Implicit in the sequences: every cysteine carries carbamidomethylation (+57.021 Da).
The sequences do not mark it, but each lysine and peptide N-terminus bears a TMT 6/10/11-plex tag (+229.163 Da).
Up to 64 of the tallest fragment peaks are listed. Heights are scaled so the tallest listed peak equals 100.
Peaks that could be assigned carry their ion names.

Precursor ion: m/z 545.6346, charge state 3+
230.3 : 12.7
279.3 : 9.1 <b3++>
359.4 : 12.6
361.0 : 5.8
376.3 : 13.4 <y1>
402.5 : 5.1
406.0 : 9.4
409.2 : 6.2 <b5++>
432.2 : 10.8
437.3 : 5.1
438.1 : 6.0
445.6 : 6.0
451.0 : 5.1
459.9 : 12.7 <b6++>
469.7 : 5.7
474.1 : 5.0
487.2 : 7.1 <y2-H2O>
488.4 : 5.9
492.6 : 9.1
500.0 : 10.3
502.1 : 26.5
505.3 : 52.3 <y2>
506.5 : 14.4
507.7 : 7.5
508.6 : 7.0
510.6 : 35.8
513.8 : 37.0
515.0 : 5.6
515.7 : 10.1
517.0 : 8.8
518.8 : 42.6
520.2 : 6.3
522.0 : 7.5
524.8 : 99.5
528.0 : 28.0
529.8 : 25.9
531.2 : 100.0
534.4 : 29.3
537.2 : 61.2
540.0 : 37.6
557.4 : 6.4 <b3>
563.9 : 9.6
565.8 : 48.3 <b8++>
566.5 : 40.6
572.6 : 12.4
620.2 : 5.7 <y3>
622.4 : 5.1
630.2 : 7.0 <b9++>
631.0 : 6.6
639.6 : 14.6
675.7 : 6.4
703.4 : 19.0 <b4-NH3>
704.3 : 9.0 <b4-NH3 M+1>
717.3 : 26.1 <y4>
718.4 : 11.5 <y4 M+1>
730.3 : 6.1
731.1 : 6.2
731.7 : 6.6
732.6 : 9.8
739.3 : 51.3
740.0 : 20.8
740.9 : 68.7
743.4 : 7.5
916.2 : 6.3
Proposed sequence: GNRYPTPDEK [secure]
Calculated monoisotopic mass: 1633.8830 Da
Error: -0.6 ppm
Share of listed intensity explained: 19%
Cleavages seen: 6 of 9
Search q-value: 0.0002
Protein match: Homeobox protein SIX5 (SIX5, Q8N196)
Location: 222-231
Organism: Homo sapiens
Precursor neutral mass: 1633.882 Da
Residues whose order the peaks leave open: G1-R3, Y4-P5

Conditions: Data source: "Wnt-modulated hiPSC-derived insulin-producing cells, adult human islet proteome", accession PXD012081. The sample derives from Homo sapiens. Recorded for this sample: run type: fraction series; material: hiPSC-derived pancreatic endocrine cells and adult pancreatic islets (mixed in TMT pool); extract: basic pH reversed-phase peptide fraction. The digestion used trypsin. MS/MS on Orbitrap Fusion, fragmentation by CID. Low-resolution MS/MS; allow 0.5 m/z on fragment masses.